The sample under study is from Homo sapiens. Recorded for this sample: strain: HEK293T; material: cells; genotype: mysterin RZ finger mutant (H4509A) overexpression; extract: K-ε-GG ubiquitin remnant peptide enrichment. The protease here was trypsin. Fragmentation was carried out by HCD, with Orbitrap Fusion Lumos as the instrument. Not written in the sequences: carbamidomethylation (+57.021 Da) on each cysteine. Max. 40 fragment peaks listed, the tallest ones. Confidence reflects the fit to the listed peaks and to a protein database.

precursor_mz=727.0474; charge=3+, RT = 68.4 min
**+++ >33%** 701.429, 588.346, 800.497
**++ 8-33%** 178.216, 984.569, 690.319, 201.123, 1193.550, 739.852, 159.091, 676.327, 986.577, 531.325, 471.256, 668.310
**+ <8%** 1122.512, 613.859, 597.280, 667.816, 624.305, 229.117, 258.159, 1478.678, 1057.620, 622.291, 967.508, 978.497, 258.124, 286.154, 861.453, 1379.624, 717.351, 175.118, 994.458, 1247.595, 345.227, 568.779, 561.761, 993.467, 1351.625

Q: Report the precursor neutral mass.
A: Multiplying (m/z − 1.00728) by 3 gives a neutral mass of 2178.120 Da.

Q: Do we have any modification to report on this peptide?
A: The answer is yes: a diglycine remnant of ubiquitin on K6.

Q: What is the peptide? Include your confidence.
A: DIQQHK[GG]EEAWVIGSVVAR, 99%

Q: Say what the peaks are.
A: 175.118 -> y1 | 345.227 -> y3 | 531.325 -> y5 | 588.346 -> y6 | 701.429 -> y7 | 800.497 -> y8 | 986.577 -> y9 | 1057.620 -> y10 | 229.117 -> b2 | 622.291 -> b5 | 993.467 -> b7 | 1122.512 -> b8 | 561.761 -> b8++ | 1193.550 -> b9 | 597.280 -> b9++ | 1379.624 -> b10 | 690.319 -> b10++ | 739.852 -> b11++ | 201.123 -> a2 | 258.124 -> int AW | 258.159 -> int WV-CO | 286.154 -> int WV | 159.091 -> immonium W